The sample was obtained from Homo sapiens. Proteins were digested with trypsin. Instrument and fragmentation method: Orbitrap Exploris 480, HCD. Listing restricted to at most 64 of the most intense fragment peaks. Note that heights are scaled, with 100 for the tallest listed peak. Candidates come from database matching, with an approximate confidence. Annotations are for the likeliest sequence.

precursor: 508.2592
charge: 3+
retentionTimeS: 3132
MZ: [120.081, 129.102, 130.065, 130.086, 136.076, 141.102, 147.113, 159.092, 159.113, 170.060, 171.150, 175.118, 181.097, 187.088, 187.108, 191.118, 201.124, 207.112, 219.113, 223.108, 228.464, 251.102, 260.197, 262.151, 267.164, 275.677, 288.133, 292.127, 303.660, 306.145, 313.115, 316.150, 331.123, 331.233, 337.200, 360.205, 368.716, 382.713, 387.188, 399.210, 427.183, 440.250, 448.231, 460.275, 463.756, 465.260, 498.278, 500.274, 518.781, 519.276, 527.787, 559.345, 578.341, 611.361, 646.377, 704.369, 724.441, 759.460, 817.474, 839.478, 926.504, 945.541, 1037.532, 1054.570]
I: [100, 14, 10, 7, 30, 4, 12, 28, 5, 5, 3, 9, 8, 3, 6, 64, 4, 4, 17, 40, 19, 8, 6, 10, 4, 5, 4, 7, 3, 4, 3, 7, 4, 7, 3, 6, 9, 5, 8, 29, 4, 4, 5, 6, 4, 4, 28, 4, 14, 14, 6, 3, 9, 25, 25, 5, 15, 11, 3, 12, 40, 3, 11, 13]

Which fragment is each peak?
F immonium 120.081; a2 191.118; internal SY-28 223.108; y8 926.504; Y immonium 136.076; y3 399.210; y4 498.278; y5 611.361; b2 219.113; y6 724.441; y9-18(2+) 518.781; y9-17(2+) 519.276; y9 1054.570; y7 839.478; y9-17 1037.532; y2 262.151; y1 175.118; internal SY 251.102; internal YQ 292.127; internal SDL 316.150; y9(2+) 527.787; y8(2+) 463.756; internal QSD 331.123; b3-18 288.133; b3 306.145; internal QSD-18 313.115

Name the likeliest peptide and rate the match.
AFSYQSDLLVHSR (prob. 99%)
Further peaks fit a co-eluting peptide: KAHQLWLSVEALK (3+, m/z 508.30): y1 147.113; y2 260.197; y3 331.233; b3 337.200; y4 460.275; b4 465.260; y5 559.345; b5 578.341; y6 646.377; y7 759.460; y8 945.541